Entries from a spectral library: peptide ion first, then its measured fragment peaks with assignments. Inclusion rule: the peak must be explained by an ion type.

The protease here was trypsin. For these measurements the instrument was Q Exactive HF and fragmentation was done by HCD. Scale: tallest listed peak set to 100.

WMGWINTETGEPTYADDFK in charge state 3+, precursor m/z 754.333
159.077 -- 17 = internal TG
159.092 -- 37 = imm(W)
171.113 -- 21 = internal PT-CO
181.097 -- 10 = internal PT-H2O
187.072 -- 16 = internal GE
198.089 -- 9 = internal NT-H2O
199.108 -- 12 = internal PT
203.104 -- 7 = internal TE-CO
213.087 -- 10 = internal TE-H2O
216.098 -- 14 = internal NT
228.135 -- 7 = internal IN
231.098 -- 9 = internal TE
244.110 -- 15 = internal GW
276.172 -- 5 = y2-H2O
288.120 -- 14 = internal ETG
290.132 -- 24 = a2
294.182 -- 47 = y2
318.126 -- 16 = b2
344.161 -- 6 = internal PTY-H2O
357.193 -- 6 = internal GWI
362.172 -- 6 = internal PTY
375.149 -- 26 = b3
409.210 -- 16 = y3
433.210 -- 7 = internal PTYA
465.163 -- 9 = internal YADD
478.722 -- 22 = y8^2
524.238 -- 20 = y4
533.232 -- 10 = a4
548.234 -- 12 = internal PTYAD
561.228 -- 6 = b4
595.273 -- 29 = y5
663.262 -- 24 = internal PTYADD
674.312 -- 5 = b5
758.337 -- 45 = y6
788.362 -- 6 = b6
859.382 -- 35 = y7
938.420 -- 11 = y8-H2O
956.438 -- 100 = y8
1067.471 -- 5 = y9-H2O
1085.486 -- 6 = y9
1142.495 -- 7 = y10
1243.544 -- 9 = y11
Match confidence: almost certain

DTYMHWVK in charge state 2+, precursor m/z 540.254
84.082 -- 43 = imm(K-NH3)
88.040 -- 11 = a1
104.053 -- 10 = imm(M)
110.072 -- 33 = imm(H)
129.103 -- 49 = y1-H2O
130.087 -- 35 = y1-NH3
136.076 -- 100 = imm(Y)
147.113 -- 39 = y1
159.092 -- 12 = imm(W)
189.087 -- 33 = a2
199.072 -- 9 = b2-H2O
217.083 -- 14 = b2
362.135 -- 8 = b3-H2O
432.170 -- 10 = internal YMH
432.264 -- 15 = y3
455.188 -- 12 = internal MHW
569.320 -- 15 = y4
700.361 -- 12 = y5
863.431 -- 7 = y6
Match confidence: almost certain

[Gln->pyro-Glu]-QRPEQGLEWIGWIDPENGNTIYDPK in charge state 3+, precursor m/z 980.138
216.114 -- 13 = internal GW-CO
226.155 -- 14 = y2-H2O
227.103 -- 17 = internal PE
244.109 -- 41 = internal GW
244.166 -- 100 = y2
258.109 -- 32 = internal EQ
357.193 -- 16 = internal WIG
359.194 -- 12 = y3
511.254 -- 14 = y9^2
522.258 -- 20 = y4
554.259 -- 11 = b9^2
624.302 -- 25 = y11^2
792.403 -- 25 = b7
822.399 -- 16 = y14-H2O^2
907.452 -- 11 = y8
921.444 -- 89 = b8
1021.499 -- 18 = y9
1107.522 -- 69 = b9
1220.609 -- 44 = b10
1247.588 -- 47 = y11
1277.631 -- 90 = b11
1362.630 -- 25 = y12
1435.712 -- 14 = a12
1463.719 -- 24 = b12
1691.829 -- 27 = b14
Match confidence: almost certain

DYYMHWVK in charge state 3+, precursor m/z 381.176
84.082 -- 21 = imm(K-NH3)
88.040 -- 14 = a1
104.054 -- 8 = imm(M)
110.072 -- 17 = imm(H)
129.103 -- 17 = y1-H2O
130.087 -- 17 = y1-NH3
136.076 -- 100 = imm(Y)
147.113 -- 18 = y1
159.092 -- 6 = imm(W)
246.182 -- 5 = y2
251.103 -- 58 = a2
258.160 -- 5 = internal WV-CO
269.107 -- 13 = internal MH
285.164 -- 13 = y4^2
286.156 -- 3 = internal WV
296.151 -- 8 = internal HW-CO
324.146 -- 19 = internal HW
350.684 -- 13 = y5^2
423.215 -- 5 = internal HWV
432.170 -- 9 = internal YMH
432.216 -- 3 = y6^2
432.263 -- 12 = y3
432.717 -- 3 = y6^2 13C
455.187 -- 12 = internal MHW
554.254 -- 3 = internal MHWV
569.321 -- 17 = y4
618.254 -- 2 = internal YMHW
700.363 -- 7 = y5
Match confidence: almost certain

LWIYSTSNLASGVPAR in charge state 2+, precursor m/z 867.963
136.076 -- 19 = imm(Y)
159.092 -- 27 = imm(W)
175.119 -- 14 = y1
249.160 -- 6 = internal IY-CO
272.176 -- 44 = a2
277.155 -- 3 = internal IY
300.171 -- 100 = b2
326.181 -- 6 = y3-NH3
343.210 -- 40 = y3
413.255 -- 13 = b3
442.277 -- 3 = y4
499.299 -- 7 = y5
586.331 -- 16 = y6
657.369 -- 19 = y7
770.460 -- 8 = y8
884.502 -- 9 = y9
971.528 -- 14 = y10
1072.575 -- 17 = y11
1159.610 -- 38 = y12
1322.672 -- 41 = y13
1435.752 -- 16 = y14
Match confidence: almost certain